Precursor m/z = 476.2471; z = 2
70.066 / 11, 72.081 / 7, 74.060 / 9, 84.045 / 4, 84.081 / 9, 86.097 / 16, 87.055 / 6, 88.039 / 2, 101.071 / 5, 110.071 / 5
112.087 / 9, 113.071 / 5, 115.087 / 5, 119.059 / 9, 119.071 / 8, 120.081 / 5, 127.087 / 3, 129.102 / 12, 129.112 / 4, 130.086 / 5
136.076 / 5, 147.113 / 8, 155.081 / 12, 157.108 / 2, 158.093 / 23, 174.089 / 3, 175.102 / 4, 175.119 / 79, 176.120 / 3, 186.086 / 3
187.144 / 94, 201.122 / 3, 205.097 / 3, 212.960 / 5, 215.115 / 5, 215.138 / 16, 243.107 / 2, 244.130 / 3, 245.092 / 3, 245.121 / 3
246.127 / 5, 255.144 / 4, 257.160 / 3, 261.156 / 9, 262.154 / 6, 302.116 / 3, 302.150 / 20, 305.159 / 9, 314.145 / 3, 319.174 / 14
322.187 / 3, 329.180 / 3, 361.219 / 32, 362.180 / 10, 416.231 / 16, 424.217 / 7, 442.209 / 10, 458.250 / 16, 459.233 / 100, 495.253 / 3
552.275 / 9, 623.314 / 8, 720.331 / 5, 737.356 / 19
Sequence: TLNAGAYNK
Conf.: very high
Modified residues: none; Molecular formula: C41H66N12O14; Calculated mass: 950.4821 Da; Explained intensity: 34%; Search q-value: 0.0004; Neutral mass: 950.480 Da; Order not fixed by the main ion series: T1-L2
Annotated peaks:
70.066 / 11 "?", 72.081 / 7 "?", 74.060 / 9 "a1", 84.045 / 4 "?", 84.081 / 9 "immonium K-17", 86.097 / 16 "immonium L/I", 87.055 / 6 "immonium N", 88.039 / 2 "?", 101.071 / 5 "?", 110.071 / 5 "?"
112.087 / 9 "?", 113.071 / 5 "?", 115.087 / 5 "?", 119.059 / 9 "?", 119.071 / 8 "?", 120.081 / 5 "?", 127.087 / 3 "?", 129.102 / 12 "y1-18", 129.112 / 4 "?", 130.086 / 5 "y1-17"
136.076 / 5 "immonium Y", 147.113 / 8 "y1", 155.081 / 12 "?", 157.108 / 2 "?", 158.093 / 23 "?", 174.089 / 3 "?", 175.102 / 4 "?", 175.119 / 79 "?", 176.120 / 3 "?", 186.086 / 3 "?"
187.144 / 94 "a2", 201.122 / 3 "?", 205.097 / 3 "?", 212.960 / 5 "?", 215.115 / 5 "?", 215.138 / 16 "b2", 243.107 / 2 "internal-NAG", 244.130 / 3 "y2-17", 245.092 / 3 "?", 245.121 / 3 "?"
246.127 / 5 "?", 255.144 / 4 "?", 257.160 / 3 "?", 261.156 / 9 "y2", 262.154 / 6 "?", 302.116 / 3 "?", 302.150 / 20 "?", 305.159 / 9 "?", 314.145 / 3 "internal-NAGA", 319.174 / 14 "?"
322.187 / 3 "?", 329.180 / 3 "b3", 361.219 / 32 "?", 362.180 / 10 "?", 416.231 / 16 "?", 424.217 / 7 "y3", 442.209 / 10 "?", 458.250 / 16 "?", 459.233 / 100 "?", 495.253 / 3 "y4"
552.275 / 9 "y5", 623.314 / 8 "y6", 720.331 / 5 "y7-17", 737.356 / 19 "y7"

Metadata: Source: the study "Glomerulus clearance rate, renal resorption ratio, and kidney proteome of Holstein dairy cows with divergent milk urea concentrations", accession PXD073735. The biological source of the sample is Bos taurus. Recorded for this sample: strain: German Holstein; material: kidney cortex and medulla; medium: total mixed ration, 15% crude protein. Digestion of the proteins employed trypsin. Mass spectrometer used: Q Exactive HF.